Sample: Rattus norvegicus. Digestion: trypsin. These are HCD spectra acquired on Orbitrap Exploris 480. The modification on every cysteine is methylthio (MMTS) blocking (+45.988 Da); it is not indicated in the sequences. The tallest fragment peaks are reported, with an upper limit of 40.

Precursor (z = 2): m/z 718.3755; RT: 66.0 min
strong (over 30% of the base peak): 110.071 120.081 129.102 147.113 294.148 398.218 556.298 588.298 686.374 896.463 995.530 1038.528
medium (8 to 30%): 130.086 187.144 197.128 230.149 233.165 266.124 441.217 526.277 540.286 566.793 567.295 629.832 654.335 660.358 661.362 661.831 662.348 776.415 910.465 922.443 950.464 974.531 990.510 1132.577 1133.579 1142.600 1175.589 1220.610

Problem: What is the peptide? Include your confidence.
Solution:
* IFHQQLEVFM(+15.99)K (99%)

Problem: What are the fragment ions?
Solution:
imm H 110.071
imm F 120.081
y1-H2O 129.102
y1-NH3 130.086
y1 147.113
y2-CH4SO 230.149
a2 233.165
internal HQ 266.124
y2 294.148
b3 398.218
y3 441.217
b4 526.277
y4 540.286
y9-CH4SO++ 556.298
y9++ 588.298
y10-CH4SO++ 629.832
b5 654.335
y10++ 661.831
p-CH4SO++ 686.374
b7 896.463
y7 910.465
y8-CH4SO 974.531
b8 995.530
y8 1038.528
b9 1142.600
y9 1175.589

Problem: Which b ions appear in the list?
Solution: b3, b4, b5, b7, b8 and b9.

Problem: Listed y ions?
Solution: y1, y2, y3, y4, y7, y8, y9 and y10.